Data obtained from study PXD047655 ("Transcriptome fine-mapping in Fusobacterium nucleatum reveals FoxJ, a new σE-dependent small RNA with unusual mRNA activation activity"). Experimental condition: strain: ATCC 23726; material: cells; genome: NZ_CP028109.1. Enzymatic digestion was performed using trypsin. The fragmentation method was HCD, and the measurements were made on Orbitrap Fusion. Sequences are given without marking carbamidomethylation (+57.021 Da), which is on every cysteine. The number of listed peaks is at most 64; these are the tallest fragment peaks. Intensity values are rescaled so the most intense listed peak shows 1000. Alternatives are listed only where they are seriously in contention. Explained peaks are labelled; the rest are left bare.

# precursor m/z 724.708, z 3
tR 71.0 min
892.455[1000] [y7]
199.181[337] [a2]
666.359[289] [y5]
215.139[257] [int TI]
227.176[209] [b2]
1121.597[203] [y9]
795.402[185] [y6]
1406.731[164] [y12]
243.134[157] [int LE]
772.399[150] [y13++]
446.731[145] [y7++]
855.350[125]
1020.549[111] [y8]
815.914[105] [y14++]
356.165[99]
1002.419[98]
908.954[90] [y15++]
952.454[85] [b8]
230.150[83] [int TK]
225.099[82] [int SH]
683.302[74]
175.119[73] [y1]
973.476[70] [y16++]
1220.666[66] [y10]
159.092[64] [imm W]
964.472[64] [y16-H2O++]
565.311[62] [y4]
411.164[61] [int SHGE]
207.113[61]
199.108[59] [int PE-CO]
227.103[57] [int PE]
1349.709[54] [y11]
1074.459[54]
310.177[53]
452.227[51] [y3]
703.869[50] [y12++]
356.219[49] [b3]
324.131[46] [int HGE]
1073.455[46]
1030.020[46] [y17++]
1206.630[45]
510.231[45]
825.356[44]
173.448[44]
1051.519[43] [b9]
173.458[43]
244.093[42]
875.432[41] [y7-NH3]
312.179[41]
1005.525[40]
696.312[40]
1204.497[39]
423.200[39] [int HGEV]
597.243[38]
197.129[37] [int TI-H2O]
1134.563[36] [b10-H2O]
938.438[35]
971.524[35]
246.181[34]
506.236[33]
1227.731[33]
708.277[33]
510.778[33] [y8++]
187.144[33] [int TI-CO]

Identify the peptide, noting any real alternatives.
1) ILEWSHGEVTKPETINYR, very strong

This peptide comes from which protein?
DNA-directed RNA polymerase subunit beta' (rpoC, Q8RHI7), residues 19 to 36.